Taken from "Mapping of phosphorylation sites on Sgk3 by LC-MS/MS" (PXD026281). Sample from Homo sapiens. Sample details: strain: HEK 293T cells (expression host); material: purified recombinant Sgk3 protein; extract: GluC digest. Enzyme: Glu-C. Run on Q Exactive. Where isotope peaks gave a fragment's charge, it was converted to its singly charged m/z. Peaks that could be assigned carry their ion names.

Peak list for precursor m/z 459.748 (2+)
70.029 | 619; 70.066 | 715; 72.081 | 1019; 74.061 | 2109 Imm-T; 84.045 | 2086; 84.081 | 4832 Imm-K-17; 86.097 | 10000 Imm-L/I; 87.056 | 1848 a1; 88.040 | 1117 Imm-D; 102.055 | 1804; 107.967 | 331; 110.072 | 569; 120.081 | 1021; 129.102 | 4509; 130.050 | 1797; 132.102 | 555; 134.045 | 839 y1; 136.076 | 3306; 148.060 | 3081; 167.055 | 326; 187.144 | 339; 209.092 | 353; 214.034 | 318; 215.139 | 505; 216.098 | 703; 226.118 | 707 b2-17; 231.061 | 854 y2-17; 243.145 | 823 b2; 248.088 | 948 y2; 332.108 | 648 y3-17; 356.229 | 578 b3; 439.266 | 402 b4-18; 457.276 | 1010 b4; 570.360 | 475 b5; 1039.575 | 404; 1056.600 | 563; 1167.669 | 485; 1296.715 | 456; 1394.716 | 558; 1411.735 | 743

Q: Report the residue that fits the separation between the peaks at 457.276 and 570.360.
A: A gap of 113.084 fits leucine or isoleucine (L/I), residue mass 113.084.

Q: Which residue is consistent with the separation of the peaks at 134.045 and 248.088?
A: A residue mass of 114.043, that of asparagine (N), matches the observed gap of 114.043.

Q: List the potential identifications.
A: NKITITND
Conf.: 99%

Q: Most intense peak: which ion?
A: Peak at m/z 86.097, assigned Imm-L/I: the immonium ion of leucine or isoleucine.

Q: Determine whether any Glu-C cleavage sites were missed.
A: There are none.